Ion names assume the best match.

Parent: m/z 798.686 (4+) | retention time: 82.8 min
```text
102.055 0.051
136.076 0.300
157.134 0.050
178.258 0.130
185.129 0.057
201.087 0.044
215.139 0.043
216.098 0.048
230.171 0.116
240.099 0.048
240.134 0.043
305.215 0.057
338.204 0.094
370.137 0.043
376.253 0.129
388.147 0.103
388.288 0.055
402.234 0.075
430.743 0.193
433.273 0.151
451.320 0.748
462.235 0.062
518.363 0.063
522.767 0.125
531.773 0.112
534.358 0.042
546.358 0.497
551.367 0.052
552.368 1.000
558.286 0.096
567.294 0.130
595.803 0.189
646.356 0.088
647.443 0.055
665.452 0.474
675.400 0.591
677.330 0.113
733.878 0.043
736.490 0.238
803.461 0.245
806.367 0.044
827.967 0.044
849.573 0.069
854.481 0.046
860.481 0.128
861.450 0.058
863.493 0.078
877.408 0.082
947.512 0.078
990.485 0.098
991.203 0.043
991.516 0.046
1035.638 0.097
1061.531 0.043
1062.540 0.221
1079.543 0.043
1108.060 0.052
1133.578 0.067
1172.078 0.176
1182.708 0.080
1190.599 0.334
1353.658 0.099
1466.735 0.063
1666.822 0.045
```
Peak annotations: 451.320 y1, 552.368 y2, 665.452 y3, 736.490 y4, 849.573 y5, 1035.638 y7, 1182.708 y8, 1172.078 b20 2+, 534.358 y2-H2O, 647.443 y3-H2O, 388.147 internal-QGSD, 102.055 E immonium, 136.076 Y immonium, 305.215 cleaved tag
Sequences that fit:
1. AGLEQGSDAGYLAESQK[+304.2071]FGELALTK[+304.2071] - 90%
Modifications: a TMTpro tag on K17 and a TMTpro tag on K25
Calculated mass: 3190.7007 Da
Bond coverage: 7 of 24
Protein match: Trifunctional enzyme subunit alpha, mitochondrial (Hadha, Q8BMS1)
Residues: 310-334
Taxon: Mus musculus
Neutral mass: 3190.715 Da
Order not fixed by the main ion series: A1-K17, G19-E20

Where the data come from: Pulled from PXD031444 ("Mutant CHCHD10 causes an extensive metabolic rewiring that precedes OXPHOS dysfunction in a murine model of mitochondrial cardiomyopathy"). Species sampled: Mus musculus. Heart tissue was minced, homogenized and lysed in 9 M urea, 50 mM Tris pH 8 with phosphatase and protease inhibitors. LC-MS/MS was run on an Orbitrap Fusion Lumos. Conditions of this sample: material: heart. Protein digestion was performed with trypsin. Mass spectrometer: Orbitrap Fusion Lumos. Fragmentation method: HCD.